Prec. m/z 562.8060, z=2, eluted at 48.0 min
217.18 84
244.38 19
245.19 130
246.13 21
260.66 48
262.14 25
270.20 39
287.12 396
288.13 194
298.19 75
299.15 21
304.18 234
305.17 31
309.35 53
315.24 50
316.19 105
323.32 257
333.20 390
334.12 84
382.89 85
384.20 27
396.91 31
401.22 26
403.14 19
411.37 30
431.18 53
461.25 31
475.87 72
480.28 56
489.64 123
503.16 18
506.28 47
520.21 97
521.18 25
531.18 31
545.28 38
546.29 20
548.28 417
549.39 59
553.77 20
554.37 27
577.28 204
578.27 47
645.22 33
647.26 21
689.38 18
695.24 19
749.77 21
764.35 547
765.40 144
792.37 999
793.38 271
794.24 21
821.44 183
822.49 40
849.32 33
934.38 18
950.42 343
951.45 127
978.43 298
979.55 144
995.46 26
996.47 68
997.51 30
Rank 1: FRPFPFWK
Confidence: confident
Alternatives: nothing close
Mods: none | Elemental formula: C60H77N13O9 | Calculated monoisotopic mass: 1123.5967 Da | Precursor error: +0.6 ppm | Intensity explained: 61% | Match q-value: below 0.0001 | From protein: NAD kinase 1 (ppnKA, O31612) | Taxon: Bacillus subtilis | Neutral mass: 1123.597 Da
Assignments: 287.12 is b2-NH3, 304.18 is b2, 315.24 is y2-H2O, 316.19 is y2-NH3, 323.32 is b5 2+, 333.20 is y2, 384.20 is b3-NH3, 401.22 is b3, 411.37 is y6 2+, 480.28 is y3, 489.64 is b7 2+ or y7 2+, 531.18 is b4-NH3, 548.28 is b4, 549.39 is b4 13C, 577.28 is y4, 578.27 is y4 13C, 645.22 is b5, 792.37 is b6, 793.38 is b6 13C, 821.44 is y6, 822.49 is y6 13C, 978.43 is b7, 979.55 is b7 13C

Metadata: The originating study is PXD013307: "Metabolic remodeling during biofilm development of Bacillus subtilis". Species: Bacillus subtilis subsp. subtilis NCIB 3610 = ATCC 6051 = DSM 10. Recorded for this sample: strain: NCIB 3610; material: pellicle biofilm cells; time: 32 h. Protease for the digest: trypsin. Frag. method: HCD. Fragment masses are of low resolution, good to about 0.5 m/z.